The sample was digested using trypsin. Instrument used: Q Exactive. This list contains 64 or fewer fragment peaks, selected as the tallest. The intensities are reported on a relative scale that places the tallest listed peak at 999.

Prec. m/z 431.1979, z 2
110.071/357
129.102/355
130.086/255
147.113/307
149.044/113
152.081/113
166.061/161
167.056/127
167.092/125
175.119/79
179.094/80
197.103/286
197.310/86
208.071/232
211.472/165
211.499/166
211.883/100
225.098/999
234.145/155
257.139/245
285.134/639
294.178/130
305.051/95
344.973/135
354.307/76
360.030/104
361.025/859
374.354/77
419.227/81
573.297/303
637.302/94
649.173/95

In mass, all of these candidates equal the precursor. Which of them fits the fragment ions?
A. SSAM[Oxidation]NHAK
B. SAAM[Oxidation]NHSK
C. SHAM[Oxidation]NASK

SHAM[Oxidation]NASK, listed as C. Match counts for b and y ions: 1 for A, 2 for B and 5 for C.

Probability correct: 99%
Fragment ions: y1 +K at 147.11 | y2 +S at 234.15 | y4 +NA at 419.23 | y6 +AM[Oxidation] at 637.30 | b2 +SH at 225.10 | y1-H2O at 129.10 | y1-NH3 at 130.09 | y6-CH4SO at 573.30 | a2 at 197.10 | imm. H at 110.07